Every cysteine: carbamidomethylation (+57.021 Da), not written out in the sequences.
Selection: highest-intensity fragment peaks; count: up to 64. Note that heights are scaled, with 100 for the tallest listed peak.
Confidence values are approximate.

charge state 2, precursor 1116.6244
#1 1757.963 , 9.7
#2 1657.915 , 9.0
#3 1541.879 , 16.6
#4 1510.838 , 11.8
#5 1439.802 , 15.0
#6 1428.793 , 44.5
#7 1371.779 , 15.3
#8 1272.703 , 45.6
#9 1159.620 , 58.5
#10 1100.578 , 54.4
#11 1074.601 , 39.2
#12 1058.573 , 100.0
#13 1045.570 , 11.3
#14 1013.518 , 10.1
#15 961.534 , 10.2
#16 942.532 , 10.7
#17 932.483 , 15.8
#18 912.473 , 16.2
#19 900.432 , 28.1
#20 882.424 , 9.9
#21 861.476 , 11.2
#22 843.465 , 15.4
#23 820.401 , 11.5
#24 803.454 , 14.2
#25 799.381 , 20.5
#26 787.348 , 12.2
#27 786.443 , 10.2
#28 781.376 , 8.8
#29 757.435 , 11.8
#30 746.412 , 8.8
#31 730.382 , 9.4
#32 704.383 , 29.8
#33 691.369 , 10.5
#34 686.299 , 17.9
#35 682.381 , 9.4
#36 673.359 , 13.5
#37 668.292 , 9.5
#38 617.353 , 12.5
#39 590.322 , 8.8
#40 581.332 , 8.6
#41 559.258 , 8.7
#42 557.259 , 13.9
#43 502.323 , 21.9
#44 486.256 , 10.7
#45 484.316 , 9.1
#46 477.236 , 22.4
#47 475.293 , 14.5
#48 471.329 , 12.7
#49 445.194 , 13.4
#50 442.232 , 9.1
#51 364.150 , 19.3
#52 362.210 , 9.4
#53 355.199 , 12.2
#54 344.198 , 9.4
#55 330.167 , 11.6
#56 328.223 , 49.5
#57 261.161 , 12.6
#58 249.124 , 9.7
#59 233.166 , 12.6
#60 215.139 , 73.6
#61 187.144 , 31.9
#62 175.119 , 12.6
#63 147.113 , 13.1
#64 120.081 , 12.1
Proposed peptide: TLLFTDLGVLTPSAVSDELIK
Probability correct: 0.98
Mods: none
Chemical formula: C102H170N22O33
Calculated monoisotopic mass: 2231.2301 Da
Precursor error: +1.9 ppm
Matched intensity: 68%
Cleavages seen: 15 of 20
Protein match: Translation initiation factor eIF2B subunit alpha (EIF2B1, Q14232)
Taxon: Homo sapiens
Residues the ladder does not order: T1-L2, T5-D6, S13-A14, E18-I20
Assignments:
#1 1757.963 , 9.7 [y17]
#2 1657.915 , 9.0 [?]
#3 1541.879 , 16.6 [y15]
#4 1510.838 , 11.8 [b15-18]
#5 1439.802 , 15.0 [?]
#6 1428.793 , 44.5 [y14]
#7 1371.779 , 15.3 [y13]
#8 1272.703 , 45.6 [y12]
#9 1159.620 , 58.5 [y11]
#10 1100.578 , 54.4 [?]
#11 1074.601 , 39.2 [?]
#12 1058.573 , 100.0 [y10]
#13 1045.570 , 11.3 [?]
#14 1013.518 , 10.1 [?]
#15 961.534 , 10.2 [y9]
#16 942.532 , 10.7 [b9-18]
#17 932.483 , 15.8 [?]
#18 912.473 , 16.2 [?]
#19 900.432 , 28.1 [?]
#20 882.424 , 9.9 [?]
#21 861.476 , 11.2 [b8]
#22 843.465 , 15.4 [b8-18]
#23 820.401 , 11.5 [?]
#24 803.454 , 14.2 [y7]
#25 799.381 , 20.5 [?]
#26 787.348 , 12.2 [?]
#27 786.443 , 10.2 [b7-18]
#28 781.376 , 8.8 [?]
#29 757.435 , 11.8 [?]
#30 746.412 , 8.8 [?]
#31 730.382 , 9.4 [?]
#32 704.383 , 29.8 [y6]
#33 691.369 , 10.5 [b6]
#34 686.299 , 17.9 [?]
#35 682.381 , 9.4 [?]
#36 673.359 , 13.5 [b6-18]
#37 668.292 , 9.5 [?]
#38 617.353 , 12.5 [y5]
#39 590.322 , 8.8 [?]
#40 581.332 , 8.6 [?]
#41 559.258 , 8.7 [?]
#42 557.259 , 13.9 [int(PSAVSD)]
#43 502.323 , 21.9 [y4]
#44 486.256 , 10.7 [?]
#45 484.316 , 9.1 [y4-18]
#46 477.236 , 22.4 [int(LFTD)]
#47 475.293 , 14.5 [b4]
#48 471.329 , 12.7 [?]
#49 445.194 , 13.4 [int(SDEL)]
#50 442.232 , 9.1 [int(PSAVS)]
#51 364.150 , 19.3 [int(FTD)]
#52 362.210 , 9.4 [int(LFT)]
#53 355.199 , 12.2 [int(PSAV)]
#54 344.198 , 9.4 [int(LFT-18)]
#55 330.167 , 11.6 [int(TDL)]
#56 328.223 , 49.5 [b3]
#57 261.161 , 12.6 [int(LF)]
#58 249.124 , 9.7 [int(FT)]
#59 233.166 , 12.6 [int(LF-28)]
#60 215.139 , 73.6 [b2]
#61 187.144 , 31.9 [a2]
#62 175.119 , 12.6 [?]
#63 147.113 , 13.1 [y1]
#64 120.081 , 12.1 [F immonium]

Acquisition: The sample was prepared from Homo sapiens. The sample: clinical group: histologically normal; time: adult; material: CD4+ T cells; extract: basic reversed-phase peptide fractionation; method: basic reversed-phase fractionation, LTQ Orbitrap Elite; fraction: 02. Precursor fragmentation: HCD.